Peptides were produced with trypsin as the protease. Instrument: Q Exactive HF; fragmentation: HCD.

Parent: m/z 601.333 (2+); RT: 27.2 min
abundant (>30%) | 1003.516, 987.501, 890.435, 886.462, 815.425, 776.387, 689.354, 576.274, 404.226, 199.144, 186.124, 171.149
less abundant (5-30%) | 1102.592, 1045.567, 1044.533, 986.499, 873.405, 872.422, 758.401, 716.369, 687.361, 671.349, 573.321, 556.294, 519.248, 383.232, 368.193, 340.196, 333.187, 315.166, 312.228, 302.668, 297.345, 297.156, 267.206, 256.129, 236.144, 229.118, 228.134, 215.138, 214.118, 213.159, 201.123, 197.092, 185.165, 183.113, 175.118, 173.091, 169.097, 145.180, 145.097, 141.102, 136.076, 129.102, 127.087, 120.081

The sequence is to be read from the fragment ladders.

Converting the precursor at m/z 601.333 (2+) to neutral mass gives 1200.651 Da.

y ions: C-terminus first, starting mass water plus a proton (19.018):
y1 175.118: +156.100 = R
y3 333.187: +158.069 = possibly A + S, or G + T (order not shown)
y4 404.226: +71.039 = A
y5 519.248: +115.022 = D
y6 576.274: +57.026 = G
y7 689.354: +113.080 = L/I
y8 776.387: +87.033 = S
y9 890.435: +114.048 = N
y10 1003.516: +113.081 = L/I
y11 1102.592: +99.076 = V
Gap between the last y ion and the whole peptide (MH+): 99.07 = V

b series (read from the N-terminus; start 1.007, a proton):
b2 199.144: +198.137 = tentatively V + V
b3 312.228: +113.084 = L/I

Together the steps give VVLNSLGDA[158.069 Da]R, with each open stretch written as its mass. Any L could be I.

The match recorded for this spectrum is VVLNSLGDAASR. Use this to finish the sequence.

Gap 158.069 -> AS (158.069)
Calculated mass 1200.646 Da; observed 1200.651 Da.

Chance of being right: 99%
Annotated peaks: y1 at 175.118 | y3 at 333.187 | y4 at 404.226 | y5 at 519.248 | y6 at 576.274 | y7 at 689.354 | y8 at 776.387 | y9 at 890.435 | y10 at 1003.516 | y11 at 1102.592 | b2 at 199.144 | b3 at 312.228 | y7-H2O at 671.349 | y9-H2O at 872.422 | y9-NH3 at 873.405 | y10-NH3 at 986.499 | a2 at 171.149 | int. SL-H2O at 183.113 | int. VL-CO at 185.165 | int. SL at 201.123 | int. VL at 213.159 | int. LN at 228.134 | int. LNS-H2O at 297.156 | int. LNS at 315.166